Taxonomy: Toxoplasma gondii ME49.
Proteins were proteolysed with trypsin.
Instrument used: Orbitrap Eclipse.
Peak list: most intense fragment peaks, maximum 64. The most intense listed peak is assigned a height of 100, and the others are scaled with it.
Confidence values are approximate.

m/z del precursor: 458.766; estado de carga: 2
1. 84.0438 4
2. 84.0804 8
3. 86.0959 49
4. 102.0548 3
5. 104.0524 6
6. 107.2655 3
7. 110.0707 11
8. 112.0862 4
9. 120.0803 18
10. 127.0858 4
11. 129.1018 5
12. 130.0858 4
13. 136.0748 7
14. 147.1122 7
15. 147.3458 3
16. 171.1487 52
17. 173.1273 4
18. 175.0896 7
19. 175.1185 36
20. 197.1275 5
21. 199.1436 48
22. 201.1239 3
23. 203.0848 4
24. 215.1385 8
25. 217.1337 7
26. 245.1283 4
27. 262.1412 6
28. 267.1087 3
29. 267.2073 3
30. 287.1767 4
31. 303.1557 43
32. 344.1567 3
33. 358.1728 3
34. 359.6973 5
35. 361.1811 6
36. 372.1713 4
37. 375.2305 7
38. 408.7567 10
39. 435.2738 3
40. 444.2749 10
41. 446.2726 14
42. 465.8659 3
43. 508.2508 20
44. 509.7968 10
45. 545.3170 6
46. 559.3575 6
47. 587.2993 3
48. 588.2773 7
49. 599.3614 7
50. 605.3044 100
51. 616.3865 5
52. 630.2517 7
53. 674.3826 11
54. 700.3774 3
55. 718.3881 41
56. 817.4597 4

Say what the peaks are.
- Imm-L/I, 86.10
- Imm-R-NH3, 112.09
- Imm-F, 120.08
- a2, 171.15
- y1, 175.12
- b2, 199.14
- int PF-CO, 217.13
- int PF, 245.13
- y5 2+, 303.16
- y3-NH3, 344.16
- y6 2+, 359.70
- y3, 361.18
- y4, 508.25
- y5-NH3, 588.28
- y5, 605.30
- y6-H2O, 700.38
- y6, 718.39
- y7, 817.46

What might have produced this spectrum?
VVLPFADR
ID confidence: very strong, 99%

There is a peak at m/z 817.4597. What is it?
Peak at m/z 817.4597, assigned y7: the last 7 residues (VLPFADR), charge 1+.